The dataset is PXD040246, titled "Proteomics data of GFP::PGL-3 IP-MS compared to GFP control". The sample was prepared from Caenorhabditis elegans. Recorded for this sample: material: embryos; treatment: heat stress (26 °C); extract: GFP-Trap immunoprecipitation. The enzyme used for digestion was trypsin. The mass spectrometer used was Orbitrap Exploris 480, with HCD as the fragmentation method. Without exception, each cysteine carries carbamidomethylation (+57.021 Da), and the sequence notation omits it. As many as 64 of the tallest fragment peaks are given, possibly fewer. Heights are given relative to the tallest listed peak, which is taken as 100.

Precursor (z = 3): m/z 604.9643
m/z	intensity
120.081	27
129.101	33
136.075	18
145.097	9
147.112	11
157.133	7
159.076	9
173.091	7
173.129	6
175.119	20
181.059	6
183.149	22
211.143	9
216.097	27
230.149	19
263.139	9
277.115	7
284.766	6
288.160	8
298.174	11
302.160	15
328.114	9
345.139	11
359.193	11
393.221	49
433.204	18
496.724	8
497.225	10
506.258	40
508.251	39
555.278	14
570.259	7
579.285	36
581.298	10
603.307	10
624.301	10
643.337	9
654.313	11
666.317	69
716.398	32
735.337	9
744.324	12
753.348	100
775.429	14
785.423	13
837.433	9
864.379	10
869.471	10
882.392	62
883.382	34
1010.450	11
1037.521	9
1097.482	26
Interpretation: TKEFPISQESSADAFR
Confidence: 99%
Elemental formula: C79H121N21O28
Precursor error: +1.1 ppm
Bonds covered: 13 of 15
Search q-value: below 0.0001
Source protein: Large ribosomal subunit protein mL44 (mrpl-44, P34384)
Taxon: Caenorhabditis elegans
Explained peaks:
imm F 120.081
int SA 159.076
y1 175.119
int PI-CO 183.149
int PI 211.143
int SQ 216.097
b2 230.149
int EF 277.115
int PIS 298.174
b5 2+ 302.160
int SQE 345.139
b3 359.193
y3 393.221
y9-H2O 2+ 496.724
y9-H2O 2+ 13C 497.225
b4 506.258
y4 508.251
int PISQE 555.278
y5 579.285
b5 603.307
y12 2+ 654.313
y6 666.317
b6 716.398
y7-H2O 735.337
y7 753.348
b7-H2O 785.423
y8-H2O 864.379
y8 882.392
y9 1010.450
y10 1097.482